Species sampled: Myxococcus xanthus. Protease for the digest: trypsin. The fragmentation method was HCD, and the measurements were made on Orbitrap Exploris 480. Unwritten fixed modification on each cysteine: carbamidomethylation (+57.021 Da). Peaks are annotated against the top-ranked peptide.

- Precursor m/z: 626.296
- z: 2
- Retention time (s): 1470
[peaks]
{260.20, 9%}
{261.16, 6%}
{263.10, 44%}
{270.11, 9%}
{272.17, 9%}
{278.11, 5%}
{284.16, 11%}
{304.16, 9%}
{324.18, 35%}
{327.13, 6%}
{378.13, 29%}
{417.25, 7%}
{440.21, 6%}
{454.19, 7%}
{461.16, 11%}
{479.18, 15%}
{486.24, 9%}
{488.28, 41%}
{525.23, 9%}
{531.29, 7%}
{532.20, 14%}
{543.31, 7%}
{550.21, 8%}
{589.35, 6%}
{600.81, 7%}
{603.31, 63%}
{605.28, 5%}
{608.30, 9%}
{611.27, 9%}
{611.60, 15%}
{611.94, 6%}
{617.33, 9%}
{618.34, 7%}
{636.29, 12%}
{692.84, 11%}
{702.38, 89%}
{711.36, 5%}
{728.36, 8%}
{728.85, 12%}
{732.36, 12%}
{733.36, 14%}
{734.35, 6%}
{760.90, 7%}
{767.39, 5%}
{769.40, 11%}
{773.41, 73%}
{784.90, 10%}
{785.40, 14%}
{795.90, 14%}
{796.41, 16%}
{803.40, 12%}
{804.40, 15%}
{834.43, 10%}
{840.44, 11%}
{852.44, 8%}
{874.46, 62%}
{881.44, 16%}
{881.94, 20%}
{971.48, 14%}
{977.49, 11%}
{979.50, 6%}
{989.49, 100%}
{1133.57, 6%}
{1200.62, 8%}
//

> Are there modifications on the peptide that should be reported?
None to report.

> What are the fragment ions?
304.16 y2; 417.25 y3; 488.28 y4; 603.31 y5; 702.38 y6; 773.41 y7; 874.46 y8; 989.49 y9; 263.10 b2; 378.13 b3; 479.18 b4; 550.21 b5; 971.48 y9-H2O; 486.24 y9-H2O++; 461.16 b4-H2O; 532.20 b5-H2O

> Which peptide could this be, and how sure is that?
DFDTAVDALER - 99%

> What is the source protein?
FHA domain-containing protein (mxan5591, Q1A7N6), residues 404 to 414 (not unique: other genes encoding it, 2).

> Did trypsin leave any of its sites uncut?
Count: 0.

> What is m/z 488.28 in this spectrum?
That's y4 at m/z 488.28, in other words the last 4 residues (ALER), charge 1+.